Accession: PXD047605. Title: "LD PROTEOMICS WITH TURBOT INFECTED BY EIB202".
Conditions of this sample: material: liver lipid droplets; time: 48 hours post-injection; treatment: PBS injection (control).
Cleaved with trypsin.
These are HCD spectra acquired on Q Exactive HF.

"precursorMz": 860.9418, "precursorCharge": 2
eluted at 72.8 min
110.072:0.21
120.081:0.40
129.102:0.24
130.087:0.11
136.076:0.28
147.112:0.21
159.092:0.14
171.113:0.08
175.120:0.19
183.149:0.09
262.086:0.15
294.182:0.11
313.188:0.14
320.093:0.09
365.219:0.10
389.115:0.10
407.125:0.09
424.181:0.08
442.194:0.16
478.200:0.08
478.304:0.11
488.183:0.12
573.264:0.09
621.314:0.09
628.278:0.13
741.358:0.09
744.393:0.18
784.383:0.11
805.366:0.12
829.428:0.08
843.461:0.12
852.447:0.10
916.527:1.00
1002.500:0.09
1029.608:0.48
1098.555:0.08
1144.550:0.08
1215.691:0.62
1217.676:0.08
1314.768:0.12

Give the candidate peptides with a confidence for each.
M[Oxidation]DGSVWLGPNAVLAFK
How sure: 99%

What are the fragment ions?
120.081 (immonium F) | 129.102 (y1-H2O) | 130.087 (y1-NH3) | 147.112 (y1) | 159.092 (immonium W) | 171.113 (int LG) | 294.182 (y2) | 320.093 (b3) | 365.219 (y3) | 389.115 (b4-H2O) | 407.125 (b4) | 442.194 (b5-CH4SO) | 478.304 (y4) | 488.183 (b5-H2O) | 628.278 (b6-CH4SO) | 741.358 (b7-CH4SO) | 805.366 (b7) | 916.527 (y9) | 1029.608 (y10) | 1215.691 (y11) | 1314.768 (y12)